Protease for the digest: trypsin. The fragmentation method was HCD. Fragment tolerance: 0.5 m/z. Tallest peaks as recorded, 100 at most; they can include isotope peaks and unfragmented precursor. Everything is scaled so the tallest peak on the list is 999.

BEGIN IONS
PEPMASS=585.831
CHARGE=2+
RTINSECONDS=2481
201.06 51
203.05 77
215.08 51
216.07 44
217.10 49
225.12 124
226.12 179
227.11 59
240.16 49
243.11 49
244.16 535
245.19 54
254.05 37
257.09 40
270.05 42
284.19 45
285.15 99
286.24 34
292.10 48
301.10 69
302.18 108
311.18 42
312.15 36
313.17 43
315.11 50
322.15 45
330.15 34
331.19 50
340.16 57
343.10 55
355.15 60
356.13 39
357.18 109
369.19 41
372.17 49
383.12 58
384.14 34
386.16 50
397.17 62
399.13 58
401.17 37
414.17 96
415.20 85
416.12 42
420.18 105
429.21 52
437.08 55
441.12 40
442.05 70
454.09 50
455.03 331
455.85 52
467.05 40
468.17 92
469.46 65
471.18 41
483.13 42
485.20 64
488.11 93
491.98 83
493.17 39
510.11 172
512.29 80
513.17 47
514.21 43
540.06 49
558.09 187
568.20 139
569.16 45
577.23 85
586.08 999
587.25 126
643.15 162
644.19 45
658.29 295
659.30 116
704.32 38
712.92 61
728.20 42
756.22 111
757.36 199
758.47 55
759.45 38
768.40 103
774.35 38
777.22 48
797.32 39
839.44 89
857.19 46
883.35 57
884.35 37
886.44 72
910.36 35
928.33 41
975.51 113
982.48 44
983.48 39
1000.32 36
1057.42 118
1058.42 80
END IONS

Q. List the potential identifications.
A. LGNEVAVMLPK (99%)

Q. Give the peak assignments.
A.
226.12,y2-H2O
244.16,y2
257.09,a3
285.15,b3
340.16,y3-NH3
357.18,y3
386.16,a4
397.17,b4-NH3
414.17,b4
471.18,y4-NH3
488.11,y4
658.29,y6
659.30,y6 iso1
757.36,y7
758.47,y7 iso1
797.32,b8-NH3
886.44,y8
910.36,b9-NH3
1000.32,y9
1057.42,y10
1058.42,y10 iso1

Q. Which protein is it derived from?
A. Glycogen synthase (glgA, P39125), residues 33 to 43.